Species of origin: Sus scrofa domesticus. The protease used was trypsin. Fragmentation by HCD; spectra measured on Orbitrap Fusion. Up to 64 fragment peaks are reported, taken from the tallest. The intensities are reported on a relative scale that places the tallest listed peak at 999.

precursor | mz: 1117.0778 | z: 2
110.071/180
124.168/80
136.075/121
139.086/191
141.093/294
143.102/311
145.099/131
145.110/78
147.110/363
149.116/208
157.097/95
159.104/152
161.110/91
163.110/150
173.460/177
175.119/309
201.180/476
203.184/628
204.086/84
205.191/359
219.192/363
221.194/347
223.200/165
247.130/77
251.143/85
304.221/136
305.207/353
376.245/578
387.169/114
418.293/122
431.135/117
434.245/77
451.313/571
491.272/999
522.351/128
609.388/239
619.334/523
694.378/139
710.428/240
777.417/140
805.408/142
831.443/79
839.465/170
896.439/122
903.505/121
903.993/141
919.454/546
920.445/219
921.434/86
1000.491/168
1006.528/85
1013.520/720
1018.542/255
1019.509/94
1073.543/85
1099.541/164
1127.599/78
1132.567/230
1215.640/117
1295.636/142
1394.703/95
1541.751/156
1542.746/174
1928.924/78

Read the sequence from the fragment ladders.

Neutral mass 2232.141 Da (precursor m/z 1117.0778, 2+).

From the C-terminus, the y series, with water plus one proton (19.018) as its origin:
y1 451.313: +432.295 = K(+304.21)
y2 522.351: +71.038 = A
y3 609.388: +87.037 = S
y4 710.428: +101.040 = T
y5 839.465: +129.037 = E
y ion 1215.640: +376.175 = an unresolved gap
Difference between MH+ and the last y ion: 1017.51 = an unresolved gap

For the b series, read from the N-terminus and start from a proton (1.007):
b1 376.245: +375.238 = A with the terminal +304.21
b2 491.272: +115.027 = D
b3 619.334: +128.062 = Q
b4 805.408: +186.074 = W
b5 919.454: +114.046 = N
b6 1018.542: +99.088 = V
b7 1132.567: +114.025 = N
b8 1295.636: +163.069 = Y
b9 1394.703: +99.067 = V

Spectrum assigned to [+304.2054]-ADQWNVNYVETSAK[+304.2054] (calc. 2232.164 Da).

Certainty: 0.99
Annotated peaks: 136.08 (Imm-Y), 376.25 (b1), 451.31 (y1), 491.27 (b2), 522.35 (y2), 609.39 (y3), 619.33 (b3), 710.43 (y4), 777.42 (a4), 805.41 (b4), 839.47 (y5), 919.45 (b5), 920.45 (y13-H2O 2+), 1000.49 (b6-H2O), 1018.54 (b6), 1132.57 (b7), 1215.64 (y8), 1295.64 (b8), 1394.70 (b9)